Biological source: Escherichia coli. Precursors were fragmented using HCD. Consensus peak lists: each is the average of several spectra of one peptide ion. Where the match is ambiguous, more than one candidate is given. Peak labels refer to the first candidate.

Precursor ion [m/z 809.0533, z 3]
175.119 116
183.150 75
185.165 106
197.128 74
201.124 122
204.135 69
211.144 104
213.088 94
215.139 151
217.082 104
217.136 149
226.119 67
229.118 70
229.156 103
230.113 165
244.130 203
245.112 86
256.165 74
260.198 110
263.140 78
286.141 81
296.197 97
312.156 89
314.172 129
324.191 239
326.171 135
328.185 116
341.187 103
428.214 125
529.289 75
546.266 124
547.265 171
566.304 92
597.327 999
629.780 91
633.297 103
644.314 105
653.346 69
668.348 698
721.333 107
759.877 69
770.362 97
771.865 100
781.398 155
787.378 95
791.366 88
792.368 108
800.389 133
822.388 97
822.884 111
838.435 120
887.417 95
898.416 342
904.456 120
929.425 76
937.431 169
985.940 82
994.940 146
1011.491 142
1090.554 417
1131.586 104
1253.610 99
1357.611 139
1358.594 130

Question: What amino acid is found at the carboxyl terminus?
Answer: Lysine, written K.

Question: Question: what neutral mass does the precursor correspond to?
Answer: 2424.138 Da, calculated as (m/z − 1.00728) × 3.

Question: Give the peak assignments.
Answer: y8 (898.42), b3 (324.19), y17^2+ (937.43), y18^2+ (994.94), y9 (1011.49), internal VLD (328.19), y15^2+ iso1 (822.88), y13^2+ (721.33), y3 (341.19), y5 (633.30), y14^2+ (771.87), y11 (1253.61), a3 (296.20), y15^2+ (822.39), y6 (770.36), y18-18^2+ (985.94), a2 (197.13), b6 (653.35)

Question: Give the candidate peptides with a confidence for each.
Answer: Q[Gln->pyro-Glu]IVLDTETTGMNQIGAHYEGHK
Estimated confidence: confident
Alternative assignments: none found

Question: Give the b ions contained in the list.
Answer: b3 and b6.

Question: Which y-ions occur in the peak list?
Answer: y3, y5, y6, y8, y9, y11, y13, y14, y15, y17 and y18.